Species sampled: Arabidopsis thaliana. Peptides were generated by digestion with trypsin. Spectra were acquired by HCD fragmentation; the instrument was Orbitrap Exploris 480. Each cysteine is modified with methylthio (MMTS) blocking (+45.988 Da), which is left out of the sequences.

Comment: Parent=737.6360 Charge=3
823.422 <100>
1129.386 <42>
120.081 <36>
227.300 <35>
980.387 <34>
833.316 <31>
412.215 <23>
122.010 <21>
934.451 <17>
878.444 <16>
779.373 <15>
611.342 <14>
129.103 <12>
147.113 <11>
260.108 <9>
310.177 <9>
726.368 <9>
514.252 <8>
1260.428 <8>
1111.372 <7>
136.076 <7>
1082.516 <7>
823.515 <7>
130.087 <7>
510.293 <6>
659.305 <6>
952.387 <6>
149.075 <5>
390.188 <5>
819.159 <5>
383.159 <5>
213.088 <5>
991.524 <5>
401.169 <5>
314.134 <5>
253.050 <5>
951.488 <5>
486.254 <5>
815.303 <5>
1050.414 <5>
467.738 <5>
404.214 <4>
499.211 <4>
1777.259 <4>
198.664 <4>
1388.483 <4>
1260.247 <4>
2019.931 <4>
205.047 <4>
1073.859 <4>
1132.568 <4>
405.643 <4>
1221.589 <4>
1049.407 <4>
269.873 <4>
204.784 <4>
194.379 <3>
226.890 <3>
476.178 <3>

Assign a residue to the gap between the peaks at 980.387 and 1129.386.
Difference 148.999, in line with cysteine (C) with methylthio (MMTS) blocking (residue mass 148.997).

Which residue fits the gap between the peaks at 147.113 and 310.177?
Subtraction gives 163.064, which matches the residue mass of tyrosine (Y) (163.063).

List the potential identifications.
{"KTEEDDDFCMQPDTSLYK": "confident"}

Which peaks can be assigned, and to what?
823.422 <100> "y7"
1129.386 <42> "b9"
120.081 <36> "imm F"
227.300 <35> "?"
980.387 <34> "b8"
833.316 <31> "b7"
412.215 <23> "y7(2+)"
122.010 <21> "?"
934.451 <17> "y8-NH3"
878.444 <16> "?"
779.373 <15> "?"
611.342 <14> "y5"
129.103 <12> "y1-H2O"
147.113 <11> "y1"
260.108 <9> "internal-MQ"
310.177 <9> "y2"
726.368 <9> "y6"
514.252 <8> "internal-PDTSL"
1260.428 <8> "b10"
1111.372 <7> "b9-H2O"
136.076 <7> "imm Y"
1082.516 <7> "y9"
823.515 <7> "?"
130.087 <7> "y1-NH3"
510.293 <6> "y4"
659.305 <6> "?"
952.387 <6> "a8"
149.075 <5> "?"
390.188 <5> "?"
819.159 <5> "?"
383.159 <5> "?"
213.088 <5> "internal-PD"
991.524 <5> "?"
401.169 <5> "internal-PDTS"
314.134 <5> "internal-PDT"
253.050 <5> "?"
951.488 <5> "y8"
486.254 <5> "?"
815.303 <5> "b7-H2O"
1050.414 <5> "?"
467.738 <5> "?"
404.214 <4> "?"
499.211 <4> "?"
1777.259 <4> "?"
198.664 <4> "?"
1388.483 <4> "b11"
1260.247 <4> "?"
2019.931 <4> "?"
205.047 <4> "?"
1073.859 <4> "?"
1132.568 <4> "?"
405.643 <4> "?"
1221.589 <4> "?"
1049.407 <4> "?"
269.873 <4> "?"
204.784 <4> "?"
194.379 <3> "?"
226.890 <3> "?"
476.178 <3> "?"